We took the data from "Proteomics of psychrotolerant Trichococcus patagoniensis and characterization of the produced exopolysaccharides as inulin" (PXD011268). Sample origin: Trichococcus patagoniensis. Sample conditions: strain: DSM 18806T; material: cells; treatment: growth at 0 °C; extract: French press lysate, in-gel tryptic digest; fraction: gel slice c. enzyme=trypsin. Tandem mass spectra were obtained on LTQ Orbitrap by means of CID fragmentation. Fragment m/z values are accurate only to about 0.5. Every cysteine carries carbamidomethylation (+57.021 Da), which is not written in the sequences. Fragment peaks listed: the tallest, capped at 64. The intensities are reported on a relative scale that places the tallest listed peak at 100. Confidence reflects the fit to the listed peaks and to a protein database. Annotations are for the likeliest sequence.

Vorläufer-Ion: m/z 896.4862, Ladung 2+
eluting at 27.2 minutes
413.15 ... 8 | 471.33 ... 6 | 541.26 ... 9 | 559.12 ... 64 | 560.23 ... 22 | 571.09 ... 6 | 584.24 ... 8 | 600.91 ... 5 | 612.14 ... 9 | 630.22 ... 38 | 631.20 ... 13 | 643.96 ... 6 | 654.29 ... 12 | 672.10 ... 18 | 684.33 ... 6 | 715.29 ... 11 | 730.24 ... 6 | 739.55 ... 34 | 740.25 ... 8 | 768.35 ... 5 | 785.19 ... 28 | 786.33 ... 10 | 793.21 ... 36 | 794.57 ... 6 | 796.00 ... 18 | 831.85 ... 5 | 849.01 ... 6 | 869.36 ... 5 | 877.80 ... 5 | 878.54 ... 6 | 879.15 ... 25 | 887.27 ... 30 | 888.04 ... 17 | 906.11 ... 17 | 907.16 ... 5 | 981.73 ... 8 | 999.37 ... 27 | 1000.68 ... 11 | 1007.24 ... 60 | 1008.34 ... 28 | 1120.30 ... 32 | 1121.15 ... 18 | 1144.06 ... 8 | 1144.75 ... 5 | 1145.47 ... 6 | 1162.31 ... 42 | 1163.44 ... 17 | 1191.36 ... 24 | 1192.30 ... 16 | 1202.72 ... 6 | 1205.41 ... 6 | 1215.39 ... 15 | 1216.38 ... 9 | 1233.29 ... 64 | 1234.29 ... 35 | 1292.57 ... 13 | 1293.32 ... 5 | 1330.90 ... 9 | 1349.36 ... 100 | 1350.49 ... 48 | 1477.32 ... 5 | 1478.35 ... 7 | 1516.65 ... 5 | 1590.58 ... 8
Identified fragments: 559.12: y(5)+ | 630.22: y(6)+ | 793.21: y(7)+ | 906.11: y(8)+ | 1007.24: y(9)+ | 1120.30: y(10)+ | 1191.36: y(11)+ | 1292.57: y(12)+ | 1349.36: y(13)+ | 739.55: y(14)++ | 1590.58: y(15)+ | 796.00: y(15)++ | 600.91: b(6)+ | 672.10: b(7)+ | 785.19: b(8)+ | 999.37: b(10)+ | 1162.31: b(11)+ | 1233.29: b(12)+ | 1516.65: b(15)+ | 612.14: y(6)-H2O+ | 730.24: y(14)-H2O++ | 584.24: b(6)-NH3+ | 654.29: b(7)-H2O+ | 768.35: b(8)-NH3+ | 869.36: b(9)-NH3+ | 1145.47: b(11)-NH3+ | 1215.39: b(12)-H2O+ | 643.96: a(7)+ | 1205.41: a(12)+ | 887.27: parent-H2O++ | 560.23: y(5)+ iso1 | 631.20: y(6)+ iso1 | 786.33: b(8)+ iso1 | 907.16: y(8)+ iso1 | 1008.34: y(9)+ iso1 | 1121.15: y(10)+ iso1 | 1163.44: b(11)+ iso1 | 1192.30: y(11)+ iso1 | 1234.29: b(12)+ iso1 | 1350.49: y(13)+ iso1
Match: SNLKGTAITLYAPGEEK 99%
Calculated mass: 1790.9414 Da
Precursor mass error: +9.2 ppm
Matched intensity: 83%
Cleavages seen: 12 of 16
From protein: DEAD-box ATP-dependent RNA helicase CshB (cshB, A0A2T5ILC8)
Organism: Trichococcus patagoniensis
Precursor neutral mass: 1790.958 Da
Residues the ladder does not order: S1-N2, P13-E15, E16-K17